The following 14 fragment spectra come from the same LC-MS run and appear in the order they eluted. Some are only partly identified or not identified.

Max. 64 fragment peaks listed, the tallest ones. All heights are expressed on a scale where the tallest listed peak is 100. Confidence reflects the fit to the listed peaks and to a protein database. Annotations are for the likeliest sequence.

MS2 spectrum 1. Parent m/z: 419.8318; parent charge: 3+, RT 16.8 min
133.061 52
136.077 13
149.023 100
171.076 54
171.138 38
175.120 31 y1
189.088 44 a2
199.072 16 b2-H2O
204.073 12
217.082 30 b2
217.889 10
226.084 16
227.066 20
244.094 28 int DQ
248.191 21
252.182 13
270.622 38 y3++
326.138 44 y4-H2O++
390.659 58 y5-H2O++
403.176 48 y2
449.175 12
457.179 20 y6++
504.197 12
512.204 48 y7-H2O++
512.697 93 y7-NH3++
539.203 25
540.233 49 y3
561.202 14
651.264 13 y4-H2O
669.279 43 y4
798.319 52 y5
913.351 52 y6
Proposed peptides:
- TDQDEEHC[+125.0477]R (very likely, 90%)

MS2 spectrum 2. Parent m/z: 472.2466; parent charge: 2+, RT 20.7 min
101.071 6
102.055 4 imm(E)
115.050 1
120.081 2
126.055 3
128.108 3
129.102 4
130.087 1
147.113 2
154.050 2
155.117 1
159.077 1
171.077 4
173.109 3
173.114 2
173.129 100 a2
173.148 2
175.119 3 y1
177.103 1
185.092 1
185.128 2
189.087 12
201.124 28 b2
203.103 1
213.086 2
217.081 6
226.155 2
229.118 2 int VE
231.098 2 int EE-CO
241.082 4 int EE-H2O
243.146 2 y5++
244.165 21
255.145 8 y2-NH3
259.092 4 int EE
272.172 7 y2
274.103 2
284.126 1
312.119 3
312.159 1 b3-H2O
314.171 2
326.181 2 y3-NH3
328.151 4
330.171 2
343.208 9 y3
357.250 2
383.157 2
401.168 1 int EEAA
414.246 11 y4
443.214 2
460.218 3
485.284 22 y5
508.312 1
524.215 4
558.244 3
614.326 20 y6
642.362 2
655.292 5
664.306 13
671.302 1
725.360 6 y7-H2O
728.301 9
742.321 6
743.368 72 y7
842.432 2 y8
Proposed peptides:
- TVEEAAAPR (near certain, 99%)

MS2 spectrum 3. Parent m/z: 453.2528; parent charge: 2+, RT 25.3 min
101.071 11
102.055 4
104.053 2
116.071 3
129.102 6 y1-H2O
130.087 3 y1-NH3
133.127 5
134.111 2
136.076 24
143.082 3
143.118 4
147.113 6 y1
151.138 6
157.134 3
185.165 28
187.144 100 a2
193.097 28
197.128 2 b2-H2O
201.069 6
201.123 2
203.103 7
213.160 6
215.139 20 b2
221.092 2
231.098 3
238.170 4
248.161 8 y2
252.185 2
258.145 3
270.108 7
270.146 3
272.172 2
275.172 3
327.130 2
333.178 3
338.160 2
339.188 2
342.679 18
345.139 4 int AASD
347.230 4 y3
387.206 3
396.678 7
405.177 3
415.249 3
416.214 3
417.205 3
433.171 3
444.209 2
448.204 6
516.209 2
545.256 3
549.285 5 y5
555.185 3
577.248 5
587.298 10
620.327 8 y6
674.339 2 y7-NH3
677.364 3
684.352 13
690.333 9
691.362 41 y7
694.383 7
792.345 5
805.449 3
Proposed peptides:
- TLAASDVTK (near certain, 99%)

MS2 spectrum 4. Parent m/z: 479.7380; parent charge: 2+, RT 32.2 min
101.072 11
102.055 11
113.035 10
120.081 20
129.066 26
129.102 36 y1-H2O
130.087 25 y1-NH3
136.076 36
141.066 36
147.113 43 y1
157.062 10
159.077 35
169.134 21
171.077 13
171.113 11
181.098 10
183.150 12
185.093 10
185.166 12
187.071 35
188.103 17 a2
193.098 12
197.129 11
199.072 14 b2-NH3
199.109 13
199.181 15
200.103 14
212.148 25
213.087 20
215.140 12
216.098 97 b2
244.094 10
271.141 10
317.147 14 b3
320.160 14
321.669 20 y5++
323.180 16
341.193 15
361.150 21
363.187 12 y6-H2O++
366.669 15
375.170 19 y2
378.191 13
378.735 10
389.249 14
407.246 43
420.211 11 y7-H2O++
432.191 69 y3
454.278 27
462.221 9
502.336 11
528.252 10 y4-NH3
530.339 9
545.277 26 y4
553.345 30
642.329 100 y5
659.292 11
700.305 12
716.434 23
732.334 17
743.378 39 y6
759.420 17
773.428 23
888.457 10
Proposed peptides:
- TNTPIGC[+125.0477]K (very likely, 90%)

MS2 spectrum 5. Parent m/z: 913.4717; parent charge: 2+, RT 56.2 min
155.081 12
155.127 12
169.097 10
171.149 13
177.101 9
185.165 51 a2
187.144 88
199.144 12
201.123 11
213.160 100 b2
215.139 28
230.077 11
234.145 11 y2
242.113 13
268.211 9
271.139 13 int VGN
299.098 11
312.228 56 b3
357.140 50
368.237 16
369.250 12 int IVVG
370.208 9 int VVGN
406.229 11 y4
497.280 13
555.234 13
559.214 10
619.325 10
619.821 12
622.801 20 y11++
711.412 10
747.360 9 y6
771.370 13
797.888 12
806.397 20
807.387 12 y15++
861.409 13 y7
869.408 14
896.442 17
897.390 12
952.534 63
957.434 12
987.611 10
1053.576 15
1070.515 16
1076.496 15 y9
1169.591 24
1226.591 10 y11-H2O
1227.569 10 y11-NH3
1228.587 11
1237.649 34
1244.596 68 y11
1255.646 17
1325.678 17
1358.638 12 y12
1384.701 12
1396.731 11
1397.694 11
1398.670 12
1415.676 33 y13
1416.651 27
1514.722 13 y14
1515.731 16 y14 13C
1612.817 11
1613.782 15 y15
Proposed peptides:
- VIVVGNPANTNC[+125.0477]LTASK (very likely, 90%)

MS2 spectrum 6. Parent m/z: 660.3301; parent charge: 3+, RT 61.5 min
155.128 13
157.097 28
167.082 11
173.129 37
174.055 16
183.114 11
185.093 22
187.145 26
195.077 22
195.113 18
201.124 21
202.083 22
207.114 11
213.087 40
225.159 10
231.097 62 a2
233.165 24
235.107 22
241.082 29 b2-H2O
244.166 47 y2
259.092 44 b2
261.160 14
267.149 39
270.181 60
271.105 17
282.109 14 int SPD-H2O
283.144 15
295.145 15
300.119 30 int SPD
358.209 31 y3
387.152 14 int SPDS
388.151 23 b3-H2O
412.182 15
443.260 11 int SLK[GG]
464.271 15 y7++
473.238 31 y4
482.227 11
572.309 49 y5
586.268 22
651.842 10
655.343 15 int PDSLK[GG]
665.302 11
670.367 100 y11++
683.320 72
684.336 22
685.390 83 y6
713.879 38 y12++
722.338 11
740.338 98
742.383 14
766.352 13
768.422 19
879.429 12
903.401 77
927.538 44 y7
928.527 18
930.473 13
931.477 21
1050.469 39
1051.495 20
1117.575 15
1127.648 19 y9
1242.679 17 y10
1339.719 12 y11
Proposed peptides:
- EEFFSPDSLK[GG]IVDNPK (near certain, 99%)

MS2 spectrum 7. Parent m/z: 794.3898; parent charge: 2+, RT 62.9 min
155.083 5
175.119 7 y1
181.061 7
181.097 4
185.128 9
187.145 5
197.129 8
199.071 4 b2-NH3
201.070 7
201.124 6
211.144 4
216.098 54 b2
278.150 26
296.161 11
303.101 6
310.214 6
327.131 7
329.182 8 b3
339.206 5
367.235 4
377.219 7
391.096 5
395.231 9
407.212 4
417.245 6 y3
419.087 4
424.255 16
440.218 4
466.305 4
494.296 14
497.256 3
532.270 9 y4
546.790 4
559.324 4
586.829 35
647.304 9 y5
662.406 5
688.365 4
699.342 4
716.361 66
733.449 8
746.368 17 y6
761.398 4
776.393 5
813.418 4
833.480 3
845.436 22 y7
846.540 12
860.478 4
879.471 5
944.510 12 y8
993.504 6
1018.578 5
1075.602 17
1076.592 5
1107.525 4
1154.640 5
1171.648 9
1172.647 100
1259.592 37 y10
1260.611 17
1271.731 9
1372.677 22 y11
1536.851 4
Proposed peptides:
- SQLSC[+125.0477]VVVDDIER (very likely, 90%)

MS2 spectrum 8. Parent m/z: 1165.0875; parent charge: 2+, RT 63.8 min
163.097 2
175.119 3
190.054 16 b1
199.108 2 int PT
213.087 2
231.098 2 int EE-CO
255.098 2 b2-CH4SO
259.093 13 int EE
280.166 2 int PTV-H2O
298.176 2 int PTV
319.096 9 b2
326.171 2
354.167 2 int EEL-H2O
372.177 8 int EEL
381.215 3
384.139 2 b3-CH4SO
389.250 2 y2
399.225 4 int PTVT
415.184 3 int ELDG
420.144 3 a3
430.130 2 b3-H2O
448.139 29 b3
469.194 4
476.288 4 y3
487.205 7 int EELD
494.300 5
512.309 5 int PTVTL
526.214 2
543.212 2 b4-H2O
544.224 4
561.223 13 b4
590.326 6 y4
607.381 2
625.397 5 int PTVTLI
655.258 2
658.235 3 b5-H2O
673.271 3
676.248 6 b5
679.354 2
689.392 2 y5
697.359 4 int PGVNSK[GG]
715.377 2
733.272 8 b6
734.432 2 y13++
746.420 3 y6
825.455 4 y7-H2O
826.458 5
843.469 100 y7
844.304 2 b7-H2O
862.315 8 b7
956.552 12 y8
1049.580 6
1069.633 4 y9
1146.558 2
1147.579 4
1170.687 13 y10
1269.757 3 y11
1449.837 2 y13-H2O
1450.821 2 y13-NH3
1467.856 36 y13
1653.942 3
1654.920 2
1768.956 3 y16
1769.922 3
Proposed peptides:
- [Acetyl]-M[Oxidation]EELDGEPTVTLIPGVNSK[GG]K (near certain, 99%)

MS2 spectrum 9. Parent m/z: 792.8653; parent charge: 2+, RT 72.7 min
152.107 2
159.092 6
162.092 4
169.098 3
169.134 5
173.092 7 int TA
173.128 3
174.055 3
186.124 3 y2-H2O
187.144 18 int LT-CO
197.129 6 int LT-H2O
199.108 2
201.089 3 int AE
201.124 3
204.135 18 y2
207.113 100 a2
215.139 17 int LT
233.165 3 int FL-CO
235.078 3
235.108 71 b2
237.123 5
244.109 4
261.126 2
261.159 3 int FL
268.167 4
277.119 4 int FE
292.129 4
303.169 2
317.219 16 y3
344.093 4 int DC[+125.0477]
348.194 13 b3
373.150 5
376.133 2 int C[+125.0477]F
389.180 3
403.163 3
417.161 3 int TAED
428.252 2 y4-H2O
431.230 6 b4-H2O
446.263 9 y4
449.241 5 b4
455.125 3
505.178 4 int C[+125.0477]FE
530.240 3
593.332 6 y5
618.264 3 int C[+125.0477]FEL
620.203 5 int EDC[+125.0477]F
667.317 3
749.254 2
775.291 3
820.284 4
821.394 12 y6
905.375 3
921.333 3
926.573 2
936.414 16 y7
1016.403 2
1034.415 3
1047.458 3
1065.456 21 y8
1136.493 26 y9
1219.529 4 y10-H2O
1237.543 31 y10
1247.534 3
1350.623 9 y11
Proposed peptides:
- SFLTAEDC[+125.0477]FELGK (very likely, 90%)

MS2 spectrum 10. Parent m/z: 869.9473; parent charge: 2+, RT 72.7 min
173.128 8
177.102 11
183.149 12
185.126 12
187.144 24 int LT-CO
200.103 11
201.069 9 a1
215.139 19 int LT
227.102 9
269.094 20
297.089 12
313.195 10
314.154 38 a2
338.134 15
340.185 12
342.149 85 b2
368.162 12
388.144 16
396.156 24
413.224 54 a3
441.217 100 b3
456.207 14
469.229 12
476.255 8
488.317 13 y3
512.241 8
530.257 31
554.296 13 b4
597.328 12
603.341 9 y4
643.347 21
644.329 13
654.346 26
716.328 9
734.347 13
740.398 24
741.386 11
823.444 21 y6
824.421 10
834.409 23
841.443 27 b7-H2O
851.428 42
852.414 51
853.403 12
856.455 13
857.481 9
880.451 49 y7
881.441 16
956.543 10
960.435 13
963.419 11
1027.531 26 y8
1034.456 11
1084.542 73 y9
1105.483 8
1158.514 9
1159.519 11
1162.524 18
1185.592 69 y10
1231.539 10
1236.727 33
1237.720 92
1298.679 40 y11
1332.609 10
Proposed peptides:
- C[+125.0477]LVLTGFGGYDK[+114.0429]VK (likely, 75%)
- C[+125.0477]LVLTGFGGYDKVK[+114.0429] (long shot, 15%)

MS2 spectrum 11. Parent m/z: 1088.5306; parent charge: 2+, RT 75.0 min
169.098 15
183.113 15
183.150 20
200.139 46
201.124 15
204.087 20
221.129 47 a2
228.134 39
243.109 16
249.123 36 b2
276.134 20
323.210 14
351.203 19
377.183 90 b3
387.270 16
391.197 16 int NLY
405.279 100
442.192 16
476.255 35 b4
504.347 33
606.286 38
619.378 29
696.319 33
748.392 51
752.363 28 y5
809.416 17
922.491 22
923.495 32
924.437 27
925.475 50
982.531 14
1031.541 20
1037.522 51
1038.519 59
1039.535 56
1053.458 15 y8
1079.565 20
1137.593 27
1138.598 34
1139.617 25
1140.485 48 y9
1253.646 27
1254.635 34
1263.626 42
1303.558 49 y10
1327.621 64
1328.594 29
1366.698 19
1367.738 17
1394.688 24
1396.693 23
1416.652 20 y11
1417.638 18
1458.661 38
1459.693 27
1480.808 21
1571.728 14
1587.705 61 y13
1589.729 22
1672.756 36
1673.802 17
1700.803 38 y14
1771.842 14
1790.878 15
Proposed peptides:
- TFQVLGNLYSEGDC[+125.0477]TYLK (very likely, 90%)

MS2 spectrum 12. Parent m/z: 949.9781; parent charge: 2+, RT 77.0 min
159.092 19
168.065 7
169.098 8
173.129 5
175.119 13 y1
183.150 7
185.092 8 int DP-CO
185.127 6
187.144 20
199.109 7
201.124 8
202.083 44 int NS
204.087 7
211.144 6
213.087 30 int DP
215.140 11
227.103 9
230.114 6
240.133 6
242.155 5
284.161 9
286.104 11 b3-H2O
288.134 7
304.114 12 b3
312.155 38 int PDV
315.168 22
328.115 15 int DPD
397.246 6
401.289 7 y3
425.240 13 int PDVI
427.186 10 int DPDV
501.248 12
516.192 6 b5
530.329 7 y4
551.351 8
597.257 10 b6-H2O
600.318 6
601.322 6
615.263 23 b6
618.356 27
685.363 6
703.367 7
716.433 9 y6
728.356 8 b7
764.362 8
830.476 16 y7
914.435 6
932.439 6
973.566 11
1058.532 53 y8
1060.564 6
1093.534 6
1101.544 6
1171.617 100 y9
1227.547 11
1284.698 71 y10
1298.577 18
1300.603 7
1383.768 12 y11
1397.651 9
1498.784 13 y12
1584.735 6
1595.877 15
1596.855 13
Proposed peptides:
- TSDPDVILC[+125.0477]NSVELIR (very likely, 90%)

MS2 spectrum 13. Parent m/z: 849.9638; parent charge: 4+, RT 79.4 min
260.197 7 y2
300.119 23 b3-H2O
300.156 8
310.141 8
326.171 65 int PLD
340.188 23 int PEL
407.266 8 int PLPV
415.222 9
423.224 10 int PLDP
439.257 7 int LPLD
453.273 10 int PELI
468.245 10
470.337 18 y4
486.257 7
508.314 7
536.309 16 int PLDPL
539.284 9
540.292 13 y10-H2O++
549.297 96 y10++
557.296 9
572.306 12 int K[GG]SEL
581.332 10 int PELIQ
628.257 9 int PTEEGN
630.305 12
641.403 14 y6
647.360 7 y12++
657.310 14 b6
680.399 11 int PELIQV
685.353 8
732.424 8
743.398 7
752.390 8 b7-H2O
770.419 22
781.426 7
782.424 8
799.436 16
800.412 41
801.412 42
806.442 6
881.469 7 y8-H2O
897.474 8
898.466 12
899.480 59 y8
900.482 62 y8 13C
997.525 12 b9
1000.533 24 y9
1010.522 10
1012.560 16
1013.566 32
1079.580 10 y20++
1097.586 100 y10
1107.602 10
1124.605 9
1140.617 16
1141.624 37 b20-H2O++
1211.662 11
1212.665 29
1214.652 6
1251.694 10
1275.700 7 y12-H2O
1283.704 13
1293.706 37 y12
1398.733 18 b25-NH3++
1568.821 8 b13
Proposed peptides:
- STEPELIQVK[GG]SELPLDPLPVPTEEGNPLLK (very likely, 90%)

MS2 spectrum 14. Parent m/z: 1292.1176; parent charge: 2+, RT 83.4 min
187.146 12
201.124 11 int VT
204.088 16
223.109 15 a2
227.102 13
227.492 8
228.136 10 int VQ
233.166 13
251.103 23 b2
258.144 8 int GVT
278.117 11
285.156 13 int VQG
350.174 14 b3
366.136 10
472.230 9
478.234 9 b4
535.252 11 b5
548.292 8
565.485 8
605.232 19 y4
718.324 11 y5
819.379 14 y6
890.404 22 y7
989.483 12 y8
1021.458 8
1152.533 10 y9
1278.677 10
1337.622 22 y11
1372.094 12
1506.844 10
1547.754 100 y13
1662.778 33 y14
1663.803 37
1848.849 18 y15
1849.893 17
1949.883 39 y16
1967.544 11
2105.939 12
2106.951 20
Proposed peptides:
- SYVQGVTWDPLGQYVATLSC[+125.0477]DR (very likely, 90%)

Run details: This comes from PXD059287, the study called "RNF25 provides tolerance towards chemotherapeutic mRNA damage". The sample derives from Homo sapiens. Sample details: strain: HAP1; material: cells; dose: 5 µM; time: 4 hours; extract: diGly (ubiquitin remnant) peptide enrichment. Proteins were subjected to digestion with trypsin. Instrument used: Q Exactive Plus. Fragmentation used: HCD.